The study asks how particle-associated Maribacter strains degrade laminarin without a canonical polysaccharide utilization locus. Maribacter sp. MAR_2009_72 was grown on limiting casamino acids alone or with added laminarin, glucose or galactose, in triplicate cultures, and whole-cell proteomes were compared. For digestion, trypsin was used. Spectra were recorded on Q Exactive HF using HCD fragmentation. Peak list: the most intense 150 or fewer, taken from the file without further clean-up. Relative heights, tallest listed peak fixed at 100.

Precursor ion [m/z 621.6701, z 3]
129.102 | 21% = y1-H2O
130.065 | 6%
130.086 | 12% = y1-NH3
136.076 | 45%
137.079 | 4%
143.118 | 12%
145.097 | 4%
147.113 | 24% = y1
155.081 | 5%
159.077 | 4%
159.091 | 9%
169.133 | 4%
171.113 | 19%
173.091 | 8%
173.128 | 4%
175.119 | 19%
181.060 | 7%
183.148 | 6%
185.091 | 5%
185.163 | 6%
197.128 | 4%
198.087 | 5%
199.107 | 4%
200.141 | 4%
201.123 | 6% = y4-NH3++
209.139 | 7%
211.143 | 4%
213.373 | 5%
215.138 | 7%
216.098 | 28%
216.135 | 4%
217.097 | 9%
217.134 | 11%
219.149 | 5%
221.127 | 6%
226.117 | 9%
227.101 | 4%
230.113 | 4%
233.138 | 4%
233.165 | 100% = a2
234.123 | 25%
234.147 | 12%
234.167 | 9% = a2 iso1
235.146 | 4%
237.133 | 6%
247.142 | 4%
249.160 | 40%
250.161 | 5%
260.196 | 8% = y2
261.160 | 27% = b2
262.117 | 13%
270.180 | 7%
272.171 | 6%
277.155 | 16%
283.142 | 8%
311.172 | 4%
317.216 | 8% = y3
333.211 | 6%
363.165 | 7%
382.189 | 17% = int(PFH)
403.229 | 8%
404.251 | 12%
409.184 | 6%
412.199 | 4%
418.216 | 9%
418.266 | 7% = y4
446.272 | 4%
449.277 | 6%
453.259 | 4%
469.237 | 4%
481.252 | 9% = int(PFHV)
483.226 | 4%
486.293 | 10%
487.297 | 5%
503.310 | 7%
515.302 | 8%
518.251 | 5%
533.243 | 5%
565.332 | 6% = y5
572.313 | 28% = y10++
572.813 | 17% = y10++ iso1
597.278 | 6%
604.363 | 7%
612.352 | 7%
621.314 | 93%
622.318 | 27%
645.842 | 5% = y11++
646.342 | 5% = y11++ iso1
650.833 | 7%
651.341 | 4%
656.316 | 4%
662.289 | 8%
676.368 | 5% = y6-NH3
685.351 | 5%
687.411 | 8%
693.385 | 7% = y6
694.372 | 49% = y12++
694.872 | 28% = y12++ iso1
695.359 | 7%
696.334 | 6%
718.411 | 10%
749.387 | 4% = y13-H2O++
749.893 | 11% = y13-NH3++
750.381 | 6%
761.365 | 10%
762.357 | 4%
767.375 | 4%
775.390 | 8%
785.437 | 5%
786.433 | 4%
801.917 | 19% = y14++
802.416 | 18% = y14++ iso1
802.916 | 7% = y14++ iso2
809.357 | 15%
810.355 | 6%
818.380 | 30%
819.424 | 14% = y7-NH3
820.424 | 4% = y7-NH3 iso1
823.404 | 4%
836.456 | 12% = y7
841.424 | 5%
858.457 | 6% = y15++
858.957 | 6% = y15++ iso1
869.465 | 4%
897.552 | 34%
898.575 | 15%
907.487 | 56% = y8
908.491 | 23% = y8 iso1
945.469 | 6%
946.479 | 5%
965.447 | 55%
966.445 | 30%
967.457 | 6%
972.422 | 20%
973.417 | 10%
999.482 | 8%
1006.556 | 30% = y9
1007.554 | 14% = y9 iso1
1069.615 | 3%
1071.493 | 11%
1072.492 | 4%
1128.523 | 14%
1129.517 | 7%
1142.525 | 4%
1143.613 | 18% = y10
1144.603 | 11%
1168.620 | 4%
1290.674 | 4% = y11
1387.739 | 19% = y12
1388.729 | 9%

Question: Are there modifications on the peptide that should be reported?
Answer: Yes. To report: methylation on E10.

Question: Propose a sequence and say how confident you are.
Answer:
1. FLSQPFHVAE[Methyl]QFTGLK (0.90)

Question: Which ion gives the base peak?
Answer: m/z 233.165 is identified as a2, representing the first 2 residues (FL), charge 1+, minus CO.

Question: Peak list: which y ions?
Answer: y1, y2, y3, y4, y5, y6, y7, y8, y9, y10, y11, y12, y14 and y15.

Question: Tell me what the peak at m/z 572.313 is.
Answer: The ion at m/z 572.313 is y10++, corresponding to the last 10 residues (HVAEQFTGLK), charge 2+.